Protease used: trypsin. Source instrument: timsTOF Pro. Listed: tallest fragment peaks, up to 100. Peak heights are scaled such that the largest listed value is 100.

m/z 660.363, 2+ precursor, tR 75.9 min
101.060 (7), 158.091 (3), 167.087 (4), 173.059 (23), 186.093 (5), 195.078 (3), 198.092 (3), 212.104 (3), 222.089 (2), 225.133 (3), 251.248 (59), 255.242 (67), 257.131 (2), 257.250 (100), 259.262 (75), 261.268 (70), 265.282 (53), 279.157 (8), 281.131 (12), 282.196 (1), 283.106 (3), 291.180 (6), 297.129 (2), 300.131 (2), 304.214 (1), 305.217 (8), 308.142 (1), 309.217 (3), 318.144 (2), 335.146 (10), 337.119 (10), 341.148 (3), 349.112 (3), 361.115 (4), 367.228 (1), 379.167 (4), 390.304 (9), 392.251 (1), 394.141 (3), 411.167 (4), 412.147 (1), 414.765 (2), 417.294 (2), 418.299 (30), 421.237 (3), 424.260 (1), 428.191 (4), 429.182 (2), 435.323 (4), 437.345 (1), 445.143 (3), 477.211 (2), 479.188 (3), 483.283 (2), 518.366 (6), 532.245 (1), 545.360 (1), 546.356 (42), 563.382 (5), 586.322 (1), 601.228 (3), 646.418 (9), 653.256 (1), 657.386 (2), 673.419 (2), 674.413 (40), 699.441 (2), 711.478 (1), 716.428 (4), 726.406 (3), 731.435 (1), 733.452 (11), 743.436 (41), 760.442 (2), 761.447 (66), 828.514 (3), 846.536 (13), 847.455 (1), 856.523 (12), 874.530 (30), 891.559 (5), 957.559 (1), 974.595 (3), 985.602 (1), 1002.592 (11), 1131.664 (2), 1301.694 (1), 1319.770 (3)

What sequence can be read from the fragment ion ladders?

The precursor, m/z 660.363 with charge state 2+, has neutral mass 1318.711 Da.

Starting from a proton (1.007), the b series reads from the N-terminus:
b1 418.299: +417.292 = L/I with the terminal +304.21
b2 546.356: +128.057 = Q
b3 674.413: +128.057 = Q
b4 761.447: +87.034 = S
b5 874.530: +113.083 = L/I
b6 1002.592: +128.062 = Q
The whole peptide (MH+ - H2O) lies 299.12 above the last b ion, matching residues not identified by this step

These steps get as far as (tmtpro)-LQQSLQ[gap 299.12], leaving the gaps open. Any L could be I.

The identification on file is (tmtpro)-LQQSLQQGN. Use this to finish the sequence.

- QGN: calculated 299.123, observed 299.12
Peptide mass: 1318.717 Da (calculated).

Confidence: high, 98%
Peak identities:
m/z 173.059: y2-NH3
m/z 300.131: y3-H2O
m/z 318.144: y3
m/z 390.304: a1
m/z 418.299: b1
m/z 428.191: y4-H2O
m/z 518.366: a2
m/z 546.356: b2
m/z 646.418: a3
m/z 657.386: b3-NH3
m/z 674.413: b3
m/z 733.452: a4
m/z 743.436: b4-H2O
m/z 761.447: b4
m/z 846.536: a5
m/z 856.523: b5-H2O
m/z 874.530: b5
m/z 974.595: a6
m/z 1002.592: b6